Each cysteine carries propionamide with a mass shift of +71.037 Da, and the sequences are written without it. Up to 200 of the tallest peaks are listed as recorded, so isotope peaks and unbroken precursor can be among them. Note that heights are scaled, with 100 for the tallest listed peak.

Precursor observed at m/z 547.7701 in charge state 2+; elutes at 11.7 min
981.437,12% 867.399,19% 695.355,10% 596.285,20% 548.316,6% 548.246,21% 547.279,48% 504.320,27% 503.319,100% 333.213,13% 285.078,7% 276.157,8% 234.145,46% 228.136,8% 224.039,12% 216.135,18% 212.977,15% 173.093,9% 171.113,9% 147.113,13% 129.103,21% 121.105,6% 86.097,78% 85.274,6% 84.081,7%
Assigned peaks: 86.097 immonium L/I, 234.145 y(2), 129.103 y(1)-H2O, 596.285 y(6), 867.399 y(9), 216.135 y(2)-H2O, 147.113 y(1), 981.437 y(10), 695.355 y(7), 228.136 b(2), 84.081 immonium K-NH3
Possible sequences:
- INGDVSTSSSK - 99%
Molecular formula: C43H75N13O20; Theoretical neutral mass: 1093.5251 Da; Explained intensity: 47%; Cleavages seen: 6 of 10; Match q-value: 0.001; From protein: CD2 associated protein (CD2AP, A0A3Q1ME19); Residues: 557-567; Organism: Bos taurus

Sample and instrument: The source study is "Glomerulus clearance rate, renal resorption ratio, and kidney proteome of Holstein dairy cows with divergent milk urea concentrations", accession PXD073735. Sample source (organism): Bos taurus. Conditions of this sample: strain: German Holstein; material: kidney cortex and medulla; medium: total mixed ration, 15% crude protein. Proteolysis was carried out with trypsin. Instrument of acquisition: Q Exactive HF.